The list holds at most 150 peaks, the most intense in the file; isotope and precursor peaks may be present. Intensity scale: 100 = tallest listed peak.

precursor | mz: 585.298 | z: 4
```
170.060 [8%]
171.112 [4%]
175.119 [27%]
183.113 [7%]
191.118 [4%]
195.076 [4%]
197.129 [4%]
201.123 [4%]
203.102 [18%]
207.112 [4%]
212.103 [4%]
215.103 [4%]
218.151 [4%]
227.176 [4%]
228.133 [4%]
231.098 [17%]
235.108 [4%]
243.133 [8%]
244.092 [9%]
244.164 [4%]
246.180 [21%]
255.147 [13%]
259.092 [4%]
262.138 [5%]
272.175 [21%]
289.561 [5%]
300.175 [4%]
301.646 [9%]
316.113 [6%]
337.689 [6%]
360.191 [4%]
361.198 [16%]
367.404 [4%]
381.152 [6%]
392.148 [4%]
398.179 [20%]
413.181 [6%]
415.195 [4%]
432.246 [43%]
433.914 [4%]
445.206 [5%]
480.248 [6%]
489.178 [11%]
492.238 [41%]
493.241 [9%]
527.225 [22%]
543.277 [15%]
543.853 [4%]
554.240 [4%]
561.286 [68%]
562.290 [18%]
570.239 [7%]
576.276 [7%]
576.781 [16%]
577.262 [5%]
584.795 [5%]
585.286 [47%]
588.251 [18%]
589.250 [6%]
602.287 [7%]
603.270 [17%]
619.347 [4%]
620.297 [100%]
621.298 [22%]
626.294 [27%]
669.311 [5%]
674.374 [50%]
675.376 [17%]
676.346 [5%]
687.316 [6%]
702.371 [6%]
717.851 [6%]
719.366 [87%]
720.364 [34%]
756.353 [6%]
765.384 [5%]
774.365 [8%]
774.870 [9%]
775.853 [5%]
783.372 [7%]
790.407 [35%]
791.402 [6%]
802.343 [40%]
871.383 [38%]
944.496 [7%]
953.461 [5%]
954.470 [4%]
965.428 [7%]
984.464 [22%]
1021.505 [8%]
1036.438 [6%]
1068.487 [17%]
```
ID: NPWEVFAETHPVGTVIEGEVK (prob. 0.90)
Modified residues: none
Matched intensity: 28%
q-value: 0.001
Protein: 30S ribosomal protein S1 (Pden_3786, A1B8K8)
Observed mass: 2337.163 Da
Order not fixed by the main ion series: N1-P2, F6-T14, G18-E19, V20-K21
Assignments:
- 195.076: b2-NH3
- 212.103: b2
- 246.180: y2
- 316.113: internal EGE
- 337.689: y6++
- 381.152: b3-NH3
- 398.179: b3
- 413.181: internal PWE
- 415.195: internal WEV
- 432.246: y4
- 527.225: b4
- 543.277: y5-H2O
- 561.286: y5
- 562.290: y5 isotope
- 626.294: b5
- 674.374: y6
- 675.376: y6 isotope
- 774.365: b14-H2O++
- 774.870: b14-NH3++
- 783.372: b14++
Probably mixed in: TEEEVVDYAVQMWR (3+, m/z 585.61): y1 175.119, b2 231.098, y2 361.198, y3 492.238, b5 588.251, y4 620.297, b6 687.316, y5 719.366, y6 790.407, b7 802.343, y7 953.461, y8 1068.487

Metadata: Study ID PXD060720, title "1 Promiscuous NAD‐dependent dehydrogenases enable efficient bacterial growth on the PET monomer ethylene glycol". Species: Paracoccus denitrificans SD1. Recorded for this sample: material: cells. Cleavage enzyme: trypsin. How were the spectra acquired? On Orbitrap Exploris 480, using HCD.